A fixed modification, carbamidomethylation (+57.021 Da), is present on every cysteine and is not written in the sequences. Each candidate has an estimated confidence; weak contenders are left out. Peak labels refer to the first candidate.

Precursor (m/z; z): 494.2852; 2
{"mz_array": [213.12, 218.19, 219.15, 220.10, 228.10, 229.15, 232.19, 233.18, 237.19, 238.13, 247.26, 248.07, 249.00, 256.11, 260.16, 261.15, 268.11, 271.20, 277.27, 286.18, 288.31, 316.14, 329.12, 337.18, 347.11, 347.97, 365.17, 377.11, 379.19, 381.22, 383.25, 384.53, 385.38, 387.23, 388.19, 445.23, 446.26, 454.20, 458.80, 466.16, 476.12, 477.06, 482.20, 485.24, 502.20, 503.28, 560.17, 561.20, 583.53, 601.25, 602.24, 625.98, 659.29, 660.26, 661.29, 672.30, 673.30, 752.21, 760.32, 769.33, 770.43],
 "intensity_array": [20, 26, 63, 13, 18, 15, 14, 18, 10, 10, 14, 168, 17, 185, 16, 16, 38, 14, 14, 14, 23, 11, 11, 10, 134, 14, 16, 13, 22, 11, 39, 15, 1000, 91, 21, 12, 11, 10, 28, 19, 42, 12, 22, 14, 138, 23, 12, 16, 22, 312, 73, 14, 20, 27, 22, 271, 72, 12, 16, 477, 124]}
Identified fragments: y4 at 502.20, y6 +AV at 672.30, y7 +P at 769.33, y7^2 at 385.38, y8^2 +F at 458.80, b2 +AF at 219.15, y3 or b4 at 387.23, y5 or b6 at 601.25, y4 iso1 at 503.28, y6 iso1 at 673.30, y7 iso1 at 770.43
Peptide matches:
  AFPAVDVIR | 0.99
Mods: none
Calculated monoisotopic mass: 986.5549 Da
Share of listed intensity explained: 66%
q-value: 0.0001
From protein: Stress response protein YhaX (yhaX, O07539)
Location: 177-185
Observed mass: 986.556 Da

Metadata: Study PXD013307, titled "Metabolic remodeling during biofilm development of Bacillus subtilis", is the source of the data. Material from Bacillus subtilis subsp. subtilis NCIB 3610 = ATCC 6051 = DSM 10 was analysed. Protease used: trypsin. The method of fragmentation was HCD. Fragment tolerance: 0.5 m/z.